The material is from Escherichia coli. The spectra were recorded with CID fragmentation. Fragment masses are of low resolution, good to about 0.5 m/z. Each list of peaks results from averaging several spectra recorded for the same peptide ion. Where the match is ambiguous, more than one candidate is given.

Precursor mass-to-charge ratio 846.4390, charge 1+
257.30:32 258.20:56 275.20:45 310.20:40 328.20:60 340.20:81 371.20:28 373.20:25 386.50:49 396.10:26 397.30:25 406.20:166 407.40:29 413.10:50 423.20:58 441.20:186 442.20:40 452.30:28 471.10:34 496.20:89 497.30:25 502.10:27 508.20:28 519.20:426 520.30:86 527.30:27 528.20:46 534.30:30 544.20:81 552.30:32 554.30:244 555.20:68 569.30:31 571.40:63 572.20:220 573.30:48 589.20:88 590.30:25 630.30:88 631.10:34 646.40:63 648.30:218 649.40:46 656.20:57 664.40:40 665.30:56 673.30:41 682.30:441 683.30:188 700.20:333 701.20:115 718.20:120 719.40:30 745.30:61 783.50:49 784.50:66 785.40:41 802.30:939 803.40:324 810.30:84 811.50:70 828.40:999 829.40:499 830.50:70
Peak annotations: 406.20 [y3 +MQK]; 519.20 [y4 +L]; 648.30 [y5 +E]; 441.20 [b4]; 572.20 [b5 +M]; 700.20 [b6 +Q]; 630.30 [y5-18]; 554.30 [b5-18]; 682.30 [b6-18]; 544.20 [a5]; 828.40 [prec-18]; 407.40 [y3 13C]; 442.20 [b4 13C]; 520.30 [y4 13C]; 555.20 [b5-18 13C]; 573.30 [b5 13C]; 649.40 [y5 13C]; 683.30 [b6-18 13C]; 701.20 [b6 13C]
Top candidate: TPELMQK (prob. 0.99)
Theoretical neutral mass: 845.4317 Da | Bond coverage: 5 of 6 | Protein match: Fumarate reductase flavoprotein subunit (frdA, P00363) | Protein positions: 469-475 | Species: Escherichia coli | Order not shown by the fragments: T1-P2